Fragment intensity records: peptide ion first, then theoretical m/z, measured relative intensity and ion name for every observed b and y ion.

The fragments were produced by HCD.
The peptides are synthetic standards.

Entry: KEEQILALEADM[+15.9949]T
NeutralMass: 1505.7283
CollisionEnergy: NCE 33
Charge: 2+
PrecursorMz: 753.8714
mass: [120.066,258.145,267.101,382.128,387.187,406.729,453.165,463.271,515.246,527.793,563.311,582.208,628.330,694.342,695.292,741.414,812.451,879.413,925.535,1054.578,1125.615,1240.642]
I: [7,19,100,41,10,19,21,7,20,7,1,10,65,1,9,60,84,2,53,26,9,16]
ann: ["y1","b2","y2","y3","b3","b7^2+","y4","b8^2+","b4","b9^2+","b10^2+","y5","b5","b12^2+","y6","b6","b7","y8","b8","b9","b10","b11"]

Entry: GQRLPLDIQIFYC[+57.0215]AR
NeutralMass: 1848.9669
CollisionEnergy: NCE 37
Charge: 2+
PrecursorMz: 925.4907
mass: [175.119,186.087,246.156,342.188,390.722,406.187,447.264,455.272,511.293,567.835,569.250,665.409,716.318,780.436,829.403,832.951,893.520,957.461,1021.579,1070.545,1134.663,1185.572,1281.731,1298.656,1395.709,1444.795,1508.793]
I: [31,28,7,52,5,6,5,15,15,2,10,6,15,100,11,2,13,15,19,94,10,16,2,7,56,3,14]
ann: ["y1","b2","y2","b3","b7^2+","y3","b8^2+","b4","b9^2+","b10^2+","y4","b6","y5","b7","y6","y13^2+","b8","y7","b9","y8","b10","y9","b11","y10","y11","b12","y12"]

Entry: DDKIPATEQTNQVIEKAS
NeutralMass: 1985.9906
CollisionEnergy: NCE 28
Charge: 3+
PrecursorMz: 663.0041
mass: [106.050,177.087,231.061,305.182,359.156,371.193,434.225,435.714,444.743,472.240,499.743,547.309,550.267,559.296,569.293,607.288,640.330,646.377,671.318,720.852,741.378,758.386,774.436,777.394,841.915,870.420,888.479,941.481,989.526,998.479,1099.527]
I: [24,11,4,44,37,4,38,6,5,100,3,61,17,3,7,8,23,39,26,20,30,25,13,10,9,31,18,6,10,8,7]
ann: ["y1","y2","b2","y3","b3","b7^2+","y4","b8^2+","y8^2+","b4","b9^2+","y5","b10^2+","y10^2+","b5","b11^2+","b6","y6","b12^2+","b13^2+","b7","y14^2+","y7","b14^2+","b15^2+","b8","y8","b17^2+","y9","b9","b10"]

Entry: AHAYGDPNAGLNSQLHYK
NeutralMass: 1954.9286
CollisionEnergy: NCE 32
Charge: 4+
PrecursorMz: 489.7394
mass: [147.113,209.103,280.140,310.176,356.656,388.208,443.204,445.230,447.235,447.902,500.225,501.772,530.283,560.319,565.801,615.252,671.349,688.378,712.305,775.410,826.348,889.453,1059.558]
I: [21,74,43,33,3,10,16,18,34,4,24,4,19,23,15,100,5,14,11,34,13,42,4]
ann: ["y1","b2","b3","y2","b7^2+","y6^2+","b4","y7^2+","y3","y12^3+","b5","y8^2+","y9^2+","y4","y10^2+","b6","y12^2+","y5","b7","y6","b8","y7","y9"]

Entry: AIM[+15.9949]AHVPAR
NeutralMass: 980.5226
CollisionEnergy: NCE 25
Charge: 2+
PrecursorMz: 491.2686
mass: [175.119,185.128,290.172,325.690,332.164,343.209,399.208,403.201,442.277,455.750,540.260,579.336,639.328,650.373,797.409,807.418]
I: [12,21,10,9,26,57,100,10,30,13,17,46,19,47,25,3]
ann: ["y1","b2","y5^2+","y6^2+","b3","y3","y7^2+","b4","y4","y8^2+","b5","y5","b6","y6","y7","b8"]

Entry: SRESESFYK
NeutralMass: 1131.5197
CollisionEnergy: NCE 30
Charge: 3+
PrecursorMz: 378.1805
mass: [147.113,229.126,244.140,310.176,373.183,457.245,460.215,544.277,589.258,676.290]
I: [87,4,32,100,41,36,75,59,46,6]
ann: ["y1","y3^2+","b2","y2","b3","y3","b4","y4","b5","b6"]

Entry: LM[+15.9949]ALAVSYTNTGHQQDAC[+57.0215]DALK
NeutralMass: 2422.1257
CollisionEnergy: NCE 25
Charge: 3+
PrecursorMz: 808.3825
mass: [147.113,260.197,261.127,331.234,332.164,445.248,446.261,516.285,593.269,615.353,672.304,677.329,779.849,861.381,904.897,954.431,989.950,1046.492,1048.473,1082.010,1155.528,1242.553]
I: [14,4,59,9,78,24,5,15,4,10,6,9,15,19,80,87,99,33,9,100,6,5]
ann: ["y1","y2","b2","y3","b3","b4","y4","b5","y10^2+","b6","y12^2+","y6","y14^2+","y15^2+","y16^2+","y17^2+","y18^2+","y19^2+","y9","y20^2+","y21^2+","y11"]

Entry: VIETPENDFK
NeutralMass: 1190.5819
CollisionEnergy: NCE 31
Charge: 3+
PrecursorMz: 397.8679
mass: [147.113,213.160,294.181,342.202,375.177,409.208,523.251,652.294,749.346]
I: [46,41,100,7,8,14,29,21,10]
ann: ["y1","b2","y2","b3","y6^2+","y3","y4","y5","y6"]

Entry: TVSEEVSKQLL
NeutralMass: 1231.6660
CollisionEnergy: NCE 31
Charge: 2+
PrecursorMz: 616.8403
mass: [132.102,201.123,245.186,288.155,373.245,417.198,494.751,501.340,546.241,588.372,645.309,687.440,732.341,816.483,860.436,945.525,988.495,1032.557,1101.579]
I: [21,100,18,18,7,13,5,19,13,50,12,26,4,25,14,8,55,81,5]
ann: ["y1","b2","y2","b3","y3","b4","b9^2+","y4","b5","y5","b6","y6","b7","y7","b8","y8","b9","y9","b10"]

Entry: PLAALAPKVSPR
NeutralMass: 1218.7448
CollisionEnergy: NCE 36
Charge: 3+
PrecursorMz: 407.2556
mass: [175.119,211.144,272.172,282.181,293.687,342.214,353.218,359.204,377.732,434.274,458.272,466.302,469.793,505.311,537.340,561.853,586.367,683.420,754.457,867.541,938.578,1009.615]
I: [10,31,12,26,7,35,26,24,9,2,61,6,4,4,2,1,31,100,30,11,8,3]
ann: ["y1","b2","y2","b3","y5^2+","y6^2+","b4","y3","y7^2+","y8^2+","y4","b5","y9^2+","y10^2+","b6","y11^2+","y5","y6","y7","y8","y9","y10"]

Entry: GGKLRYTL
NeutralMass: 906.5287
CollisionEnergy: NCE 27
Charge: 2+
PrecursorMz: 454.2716
mass: [115.050,132.102,233.150,256.669,338.200,356.229,388.724,396.213,397.250,425.761,512.330,552.314,665.398,675.394,793.493]
I: [5,34,16,3,7,10,40,2,36,21,12,34,100,18,9]
ann: ["b2","y1","y2","b5^2+","b6^2+","b4","b7^2+","y3","y6^2+","y7^2+","b5","y4","y5","b6","y6"]

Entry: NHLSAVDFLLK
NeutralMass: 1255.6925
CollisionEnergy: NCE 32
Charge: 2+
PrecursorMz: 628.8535
mass: [147.113,252.109,260.197,365.193,369.182,373.281,442.717,452.225,520.349,523.262,571.832,622.331,635.376,734.445,737.358,805.482,884.426,892.514,997.510,1005.598,1110.594]
I: [19,100,24,35,1,7,1,5,18,4,16,6,9,6,20,11,21,63,14,50,2]
ann: ["y1","b2","y2","b3","b7^2+","y3","b8^2+","b4","y4","b5","y10^2+","b6","y5","y6","b7","y7","b8","y8","b9","y9","b10"]